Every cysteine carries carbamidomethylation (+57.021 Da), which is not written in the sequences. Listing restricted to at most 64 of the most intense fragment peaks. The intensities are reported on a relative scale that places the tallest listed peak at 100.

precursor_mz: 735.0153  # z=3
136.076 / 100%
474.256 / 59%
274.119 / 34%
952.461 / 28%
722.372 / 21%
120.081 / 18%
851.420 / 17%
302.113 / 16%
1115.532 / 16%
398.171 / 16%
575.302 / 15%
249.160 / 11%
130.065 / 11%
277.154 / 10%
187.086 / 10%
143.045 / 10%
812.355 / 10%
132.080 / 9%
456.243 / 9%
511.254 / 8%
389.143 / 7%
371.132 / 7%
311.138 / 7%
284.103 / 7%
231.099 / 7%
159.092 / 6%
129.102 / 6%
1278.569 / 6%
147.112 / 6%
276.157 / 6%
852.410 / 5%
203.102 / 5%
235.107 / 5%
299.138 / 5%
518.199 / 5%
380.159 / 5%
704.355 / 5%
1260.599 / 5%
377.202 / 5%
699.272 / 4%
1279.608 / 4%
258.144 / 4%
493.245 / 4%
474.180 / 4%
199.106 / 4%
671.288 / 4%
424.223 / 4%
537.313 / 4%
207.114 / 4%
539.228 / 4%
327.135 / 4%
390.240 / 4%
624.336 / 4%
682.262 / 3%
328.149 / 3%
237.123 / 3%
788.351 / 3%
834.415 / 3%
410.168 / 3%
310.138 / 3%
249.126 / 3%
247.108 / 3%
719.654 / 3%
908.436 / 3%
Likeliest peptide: DWSFYLLYYTEFTPTEK
Chance of being right: 99%
Other possibilities: none
Modified residues: none; Formula: C108H143N19O31; Calculated monoisotopic mass: 2202.0197 Da; Intensity explained: 84%; From protein: Beta-2-microglobulin (B2M, P61769); Protein positions: 79-95; Observed mass: 2202.024 Da; Residues the ladder does not order: D1-W2
Explained peaks:
120.081 imm. F
129.102 y(1)-H2O
136.076 imm. Y
147.112 y(1)
159.092 imm. W
199.106 TP internal
203.102 TE-CO internal
207.114 SF-CO internal
231.099 TE internal
235.107 SF internal
249.160 YL-CO internal
258.144 y(2)-H2O
274.119 a(2)
276.157 y(2)
277.154 YL internal
284.103 b(2)-H2O
299.138 YY-CO internal
302.113 b(2)
310.138 PTE-H2O internal
311.138 FY internal
327.135 YY internal
328.149 PTE internal
371.132 b(3)-H2O
377.202 y(3)
380.159 SFY-H2O internal
389.143 b(3)
390.240 YLL internal
398.171 SFY internal
424.223 FYL internal
456.243 y(4)-H2O
474.256 y(4)
511.254 SFYL internal
518.199 b(4)-H2O
575.302 y(5)
699.272 b(5)
704.355 y(6)-H2O
722.372 y(6)
812.355 b(6)
834.415 y(13)^2
851.420 y(7)
952.461 y(8)
1115.532 y(9)
1260.599 y(10)-H2O
1278.569 y(10)

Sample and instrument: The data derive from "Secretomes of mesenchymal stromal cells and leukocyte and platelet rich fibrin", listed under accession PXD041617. Species: Homo sapiens. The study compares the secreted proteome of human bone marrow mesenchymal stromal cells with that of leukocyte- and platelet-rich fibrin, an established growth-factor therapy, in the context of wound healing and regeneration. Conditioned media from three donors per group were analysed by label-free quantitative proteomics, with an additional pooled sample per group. Sample details: material: L-PRF conditioned medium; extract: conditioned medium, 3 kDa ultrafiltration. The protease used was trypsin. Spectra from LTQ Orbitrap Elite, fragmentation method HCD.